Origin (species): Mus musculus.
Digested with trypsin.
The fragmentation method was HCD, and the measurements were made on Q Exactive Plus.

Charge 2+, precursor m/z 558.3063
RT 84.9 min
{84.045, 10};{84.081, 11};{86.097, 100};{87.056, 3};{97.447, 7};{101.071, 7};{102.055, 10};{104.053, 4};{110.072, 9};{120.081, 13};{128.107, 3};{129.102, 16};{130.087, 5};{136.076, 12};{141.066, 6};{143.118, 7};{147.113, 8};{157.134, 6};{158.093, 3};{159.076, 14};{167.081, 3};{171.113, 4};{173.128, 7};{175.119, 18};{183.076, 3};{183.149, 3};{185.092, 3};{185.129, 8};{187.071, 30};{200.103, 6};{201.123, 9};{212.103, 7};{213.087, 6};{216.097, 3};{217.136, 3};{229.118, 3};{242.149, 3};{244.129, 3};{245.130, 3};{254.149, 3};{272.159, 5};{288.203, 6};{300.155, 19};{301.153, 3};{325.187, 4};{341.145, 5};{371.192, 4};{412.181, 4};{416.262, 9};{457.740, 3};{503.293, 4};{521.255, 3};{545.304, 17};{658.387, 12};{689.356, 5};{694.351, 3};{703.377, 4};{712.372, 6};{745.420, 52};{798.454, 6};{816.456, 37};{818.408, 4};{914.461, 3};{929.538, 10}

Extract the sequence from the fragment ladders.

The precursor is at m/z 558.3063, its charge is 2+, and its neutral mass is 1114.598 Da.

The y ions, taken from the C-terminus, build up from water plus a proton (19.018):
y1 175.119: +156.101 = R
y3 416.262: +241.143 = a gap that may be L/I + Q (this step gives no order)
y4 545.304: +129.042 = E
y5 658.387: +113.083 = L/I
y6 745.420: +87.033 = S
y7 816.456: +71.036 = A
y8 929.538: +113.082 = L/I
Whole peptide (MH+) minus the last y ion: 186.07 = a gap that may be W, or A + D, or E + G (this step gives no order)

b series, read from the N-terminus, starting from a proton (1.007):
b? 187.071: +186.064 = a gap that may be W, or A + D, or E + G (this step gives no order)
b? 300.155: +113.084 = L/I
b? 371.192: +71.037 = A

Reading, N- to C-terminus: (186.064 Da)LASLE(241.143 Da)R (unresolved stretches are given as masses). L = Leu or Ile.

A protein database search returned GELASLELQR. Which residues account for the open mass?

186.064 Da is GE, whose residues add up to 186.064.
241.143 Da is LQ, whose residues add up to 241.143.
The whole peptide comes to 1114.598 Da, against 1114.598 measured.

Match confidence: 0.99
Fragment assignments: imm. L/I at 86.097; y6 at 745.420; y7 at 816.456; b2 at 187.071; b3 at 300.155; y1 at 175.119; y4 at 545.304; a2 at 159.076; y5 at 658.387; imm. E at 102.055; imm. E-H2O at 84.045; y8 at 929.538; int SL at 201.123; y3 at 416.262; int LA at 185.129; imm. Q at 101.071; int SL-CO at 173.128; int LA-CO at 157.134; a3 at 272.159; b4 at 371.192; int LQ at 242.149; y1-NH3 at 158.093